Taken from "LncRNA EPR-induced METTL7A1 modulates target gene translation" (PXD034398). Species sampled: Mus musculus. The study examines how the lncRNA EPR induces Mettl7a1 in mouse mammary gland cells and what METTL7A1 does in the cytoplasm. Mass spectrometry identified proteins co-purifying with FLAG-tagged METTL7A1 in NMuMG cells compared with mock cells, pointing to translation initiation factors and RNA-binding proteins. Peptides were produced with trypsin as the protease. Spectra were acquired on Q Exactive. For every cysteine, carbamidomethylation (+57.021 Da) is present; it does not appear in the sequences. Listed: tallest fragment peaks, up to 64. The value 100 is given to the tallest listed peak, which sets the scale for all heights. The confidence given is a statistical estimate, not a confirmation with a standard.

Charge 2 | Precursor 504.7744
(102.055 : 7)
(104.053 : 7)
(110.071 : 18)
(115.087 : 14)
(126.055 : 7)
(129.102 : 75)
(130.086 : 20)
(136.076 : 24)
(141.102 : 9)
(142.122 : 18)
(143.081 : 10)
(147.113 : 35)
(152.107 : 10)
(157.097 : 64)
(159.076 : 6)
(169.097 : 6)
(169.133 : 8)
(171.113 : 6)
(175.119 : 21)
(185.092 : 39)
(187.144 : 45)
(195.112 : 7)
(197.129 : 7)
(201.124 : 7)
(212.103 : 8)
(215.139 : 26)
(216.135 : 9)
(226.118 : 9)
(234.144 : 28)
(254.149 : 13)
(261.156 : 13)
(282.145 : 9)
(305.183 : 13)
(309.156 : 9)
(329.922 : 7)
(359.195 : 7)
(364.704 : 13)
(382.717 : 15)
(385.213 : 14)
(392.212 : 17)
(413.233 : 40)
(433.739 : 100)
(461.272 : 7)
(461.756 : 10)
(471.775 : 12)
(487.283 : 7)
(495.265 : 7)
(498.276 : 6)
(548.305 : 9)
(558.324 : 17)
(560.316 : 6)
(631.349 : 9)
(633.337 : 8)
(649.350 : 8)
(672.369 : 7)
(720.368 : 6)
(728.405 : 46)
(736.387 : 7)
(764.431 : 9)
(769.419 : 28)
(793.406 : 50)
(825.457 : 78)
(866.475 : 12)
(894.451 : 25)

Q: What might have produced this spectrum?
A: AAPPNPQVSK (99%)

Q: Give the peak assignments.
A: {"y8++": 433.739, "y1-H2O+": 129.102, "y1+": 147.113, "y7+": 769.419, "y2+": 234.144, "y1-NH3+": 130.086, "y5+": 558.324, "a2+": 115.087, "y7++": 385.213, "y8+": 866.475, "b2+": 143.081, "y2-H2O+": 216.135, "int(PPN)": 309.156, "int(PPNPQV)": 633.337, "y6+": 672.369, "y4+": 461.272}

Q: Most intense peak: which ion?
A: m/z 433.739 corresponds to y8++, i.e. the last 8 residues (PPNPQVSK), charge 2+.

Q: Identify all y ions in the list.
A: y1, y2, y4, y5, y6, y7 and y8.

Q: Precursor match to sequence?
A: The calculated m/z equals 504.7773; accordingly, the error equals -5.7 ppm.